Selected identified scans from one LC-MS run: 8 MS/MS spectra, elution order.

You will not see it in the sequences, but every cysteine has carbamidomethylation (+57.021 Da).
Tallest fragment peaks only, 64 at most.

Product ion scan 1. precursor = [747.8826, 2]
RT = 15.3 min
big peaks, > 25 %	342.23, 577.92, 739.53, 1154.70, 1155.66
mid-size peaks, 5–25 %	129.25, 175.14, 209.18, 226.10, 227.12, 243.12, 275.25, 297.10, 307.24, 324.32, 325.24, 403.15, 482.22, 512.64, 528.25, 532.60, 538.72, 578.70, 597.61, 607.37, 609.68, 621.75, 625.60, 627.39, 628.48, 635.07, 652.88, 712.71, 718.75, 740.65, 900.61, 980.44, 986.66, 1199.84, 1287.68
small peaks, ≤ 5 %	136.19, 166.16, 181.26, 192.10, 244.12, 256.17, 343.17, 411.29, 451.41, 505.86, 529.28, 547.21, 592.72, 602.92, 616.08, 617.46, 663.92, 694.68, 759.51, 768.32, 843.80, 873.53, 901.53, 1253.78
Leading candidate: AHSDALGPDEVKGAK
P(correct): 90%
Explained intensity: 11%
Cleavages seen: 7 of 14
Precursor neutral mass: 1493.751 Da
Peak assignments:
275.25	y3
403.15	y4
900.61	y9
1199.84	y12
209.18	b2
411.29	b4
482.22	b5
129.25	y1-H2O
181.26	a2
901.53	y9 isotope

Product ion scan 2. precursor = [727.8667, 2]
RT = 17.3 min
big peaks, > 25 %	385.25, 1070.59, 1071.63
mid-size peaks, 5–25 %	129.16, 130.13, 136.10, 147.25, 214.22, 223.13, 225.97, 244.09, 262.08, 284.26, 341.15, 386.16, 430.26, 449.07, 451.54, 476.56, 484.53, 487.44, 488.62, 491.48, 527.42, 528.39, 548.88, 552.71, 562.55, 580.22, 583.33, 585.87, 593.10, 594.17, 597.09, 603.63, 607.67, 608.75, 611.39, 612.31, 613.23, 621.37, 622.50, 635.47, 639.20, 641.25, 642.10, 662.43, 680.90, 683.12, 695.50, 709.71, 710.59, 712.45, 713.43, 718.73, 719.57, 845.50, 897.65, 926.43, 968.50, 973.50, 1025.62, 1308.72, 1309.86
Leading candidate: RIDPETGQAGPADK
P(correct): 99%
Explained intensity: 49%
Cleavages seen: 9 of 13
Precursor neutral mass: 1453.719 Da
Peak assignments:
147.25	y1
262.08	y2
430.26	y4
973.50	y10
1070.59	y11
385.25	b3
611.39	b5
712.45	b6
897.65	b8
968.50	b9
1025.62	b10
1308.72	b13
695.50	b6-NH3
583.33	a5
129.16	a1 or y1-H2O
487.44	y5 or y10(2+)
386.16	b3 isotope
612.31	b5 isotope
1071.63	y11 isotope
1309.86	b13 isotope

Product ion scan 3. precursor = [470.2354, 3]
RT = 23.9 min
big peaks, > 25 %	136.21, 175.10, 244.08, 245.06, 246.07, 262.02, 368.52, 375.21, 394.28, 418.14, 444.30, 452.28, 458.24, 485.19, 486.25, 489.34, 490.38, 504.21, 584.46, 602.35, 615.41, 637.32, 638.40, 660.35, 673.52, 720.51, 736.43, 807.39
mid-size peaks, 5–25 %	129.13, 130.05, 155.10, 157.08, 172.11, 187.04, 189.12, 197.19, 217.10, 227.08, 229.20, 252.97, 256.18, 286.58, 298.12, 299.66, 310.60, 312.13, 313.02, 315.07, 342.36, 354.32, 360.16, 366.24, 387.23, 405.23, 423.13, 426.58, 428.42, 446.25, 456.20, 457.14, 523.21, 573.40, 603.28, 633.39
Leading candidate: DHQAANVALAGGER
P(correct): 99%
Explained intensity: 34%
Cleavages seen: 8 of 13
Precursor neutral mass: 1407.684 Da
Peak assignments:
175.10	y1
418.14	y4
489.34	y5
602.35	y6
673.52	y7
452.28	b4
523.21	b5
637.32	b6
736.43	b7
807.39	b8
490.38	y5 isotope
603.28	y6 isotope
638.40	b6 isotope

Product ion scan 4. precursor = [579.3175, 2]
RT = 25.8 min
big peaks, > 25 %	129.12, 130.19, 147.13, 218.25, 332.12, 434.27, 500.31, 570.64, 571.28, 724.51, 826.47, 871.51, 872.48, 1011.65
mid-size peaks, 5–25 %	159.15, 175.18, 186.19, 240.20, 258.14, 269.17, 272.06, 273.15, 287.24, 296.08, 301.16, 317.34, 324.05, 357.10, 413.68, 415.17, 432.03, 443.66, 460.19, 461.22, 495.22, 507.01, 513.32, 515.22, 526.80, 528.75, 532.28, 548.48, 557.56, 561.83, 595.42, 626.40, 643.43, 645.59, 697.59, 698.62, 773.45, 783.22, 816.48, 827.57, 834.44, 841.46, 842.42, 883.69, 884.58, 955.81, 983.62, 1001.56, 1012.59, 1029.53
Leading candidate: AGLRDLAEGQK
P(correct): 99%
Explained intensity: 37%
Cleavages seen: 6 of 10
Precursor neutral mass: 1156.620 Da
Peak assignments:
147.13	y1
332.12	y3
461.22	y4
532.28	y5
1029.53	y9
129.12	b2
513.32	b5
626.40	b6
826.47	b8
1011.65	b10
495.22	b5-H2O
570.64	precursor-H2O(2+)
571.28	precursor-NH3(2+)
827.57	b8 isotope

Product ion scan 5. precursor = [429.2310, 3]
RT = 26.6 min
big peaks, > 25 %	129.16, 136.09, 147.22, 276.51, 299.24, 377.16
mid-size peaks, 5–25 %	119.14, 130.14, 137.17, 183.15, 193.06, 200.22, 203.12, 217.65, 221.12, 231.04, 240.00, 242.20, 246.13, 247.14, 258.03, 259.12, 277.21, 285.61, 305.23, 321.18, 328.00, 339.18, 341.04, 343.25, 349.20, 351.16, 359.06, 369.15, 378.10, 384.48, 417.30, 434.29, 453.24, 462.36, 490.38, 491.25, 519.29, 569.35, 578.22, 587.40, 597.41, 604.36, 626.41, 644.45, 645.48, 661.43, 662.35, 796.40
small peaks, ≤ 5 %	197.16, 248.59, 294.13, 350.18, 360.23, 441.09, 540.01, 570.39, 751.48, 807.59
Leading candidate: LKGYYGNITEK
P(correct): 99%
Explained intensity: 45%
Cleavages seen: 8 of 10
Precursor neutral mass: 1284.671 Da
Peak assignments:
147.22	y1
377.16	y3
490.38	y4
604.36	y5
661.43	y6
242.20	b2
299.24	b3
462.36	b4
796.40	b7
129.16	y1-H2O
136.09	immonium Y
378.10	y3 isotope
491.25	y4 isotope
662.35	y6 isotope

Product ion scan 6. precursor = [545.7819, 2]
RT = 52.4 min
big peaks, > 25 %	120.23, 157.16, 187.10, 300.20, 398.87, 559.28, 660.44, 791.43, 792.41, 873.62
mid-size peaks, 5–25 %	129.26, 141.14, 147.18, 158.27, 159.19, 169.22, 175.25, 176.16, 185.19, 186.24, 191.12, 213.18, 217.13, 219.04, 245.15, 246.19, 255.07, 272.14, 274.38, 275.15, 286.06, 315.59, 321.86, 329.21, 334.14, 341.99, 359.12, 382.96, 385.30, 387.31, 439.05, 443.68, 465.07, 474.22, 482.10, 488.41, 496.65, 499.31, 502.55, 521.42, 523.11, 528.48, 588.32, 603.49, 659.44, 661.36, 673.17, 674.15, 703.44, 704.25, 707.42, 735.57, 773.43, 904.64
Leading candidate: DAIMTAELAR
P(correct): 99%
Explained intensity: 46%
Cleavages seen: 6 of 9
Precursor neutral mass: 1089.549 Da
Peak assignments:
175.25	y1
246.19	y2
559.28	y5
660.44	y6
791.43	y7
904.64	y8
187.10	b2
300.20	b3
157.16	y1-H2O
773.43	y7-H2O
159.19	a2
272.14	a3
488.41	y4 or y9(2+)
661.36	y6 isotope
792.41	y7 isotope

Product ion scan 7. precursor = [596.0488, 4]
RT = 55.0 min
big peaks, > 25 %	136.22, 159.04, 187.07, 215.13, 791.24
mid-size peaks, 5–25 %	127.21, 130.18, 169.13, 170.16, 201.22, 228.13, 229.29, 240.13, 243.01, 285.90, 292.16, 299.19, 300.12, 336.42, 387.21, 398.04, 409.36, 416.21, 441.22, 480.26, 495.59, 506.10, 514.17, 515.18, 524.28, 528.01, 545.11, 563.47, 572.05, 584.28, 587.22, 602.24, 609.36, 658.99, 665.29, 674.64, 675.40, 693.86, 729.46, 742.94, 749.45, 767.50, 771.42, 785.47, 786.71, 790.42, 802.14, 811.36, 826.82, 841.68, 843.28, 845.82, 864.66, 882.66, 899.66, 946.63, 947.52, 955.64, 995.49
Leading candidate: DVASVEVTPHHLTIDGTEAYAR
P(correct): 99%
Explained intensity: 37%
Cleavages seen: 9 of 21
Precursor neutral mass: 2380.166 Da
Peak assignments:
409.36	y3
480.26	y4
609.36	y5
767.50	y7
995.49	y9
791.24	y14(2+)
528.01	y14(3+)
841.68	y15(2+)
955.64	y17(2+)
215.13	b2
693.86	b13(2+)
228.13	y2-H2O
187.07	a2
136.22	immonium Y

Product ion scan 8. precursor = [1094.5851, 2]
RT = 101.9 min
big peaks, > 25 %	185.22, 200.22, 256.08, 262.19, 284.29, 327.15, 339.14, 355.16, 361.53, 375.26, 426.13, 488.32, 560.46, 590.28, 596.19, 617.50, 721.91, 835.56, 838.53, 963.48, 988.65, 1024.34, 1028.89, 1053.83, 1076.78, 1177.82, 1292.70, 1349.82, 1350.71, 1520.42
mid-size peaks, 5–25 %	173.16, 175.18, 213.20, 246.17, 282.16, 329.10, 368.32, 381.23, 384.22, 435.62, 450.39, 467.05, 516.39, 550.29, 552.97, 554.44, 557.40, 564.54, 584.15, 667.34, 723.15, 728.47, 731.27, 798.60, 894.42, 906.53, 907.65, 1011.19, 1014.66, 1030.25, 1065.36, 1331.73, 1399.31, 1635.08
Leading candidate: VLAAAQDGLGDTIQAFELISR
P(correct): 99%
Explained intensity: 48%
Cleavages seen: 16 of 20
Precursor neutral mass: 2187.156 Da
Peak assignments:
175.18	y1
262.19	y2
375.26	y3
488.32	y4
617.50	y5
835.56	y7
963.48	y8
1076.78	y9
1177.82	y10
1292.70	y11
1349.82	y12
1635.08	y15
988.65	y19(2+)
213.20	b2
284.29	b3
355.16	b4
426.13	b5
554.44	b6
1331.73	y12-H2O
185.22	a2
256.08	a3
1350.71	y12 isotope

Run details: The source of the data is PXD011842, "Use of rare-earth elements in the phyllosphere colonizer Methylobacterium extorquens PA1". Organism of origin: Methylorubrum extorquens PA1. Sample details: strain: PA1; material: bacterial cells. Protease: trypsin. Instrument and fragmentation method: Orbitrap Fusion, HCD. Fragment masses are of low resolution, good to about 0.5 m/z.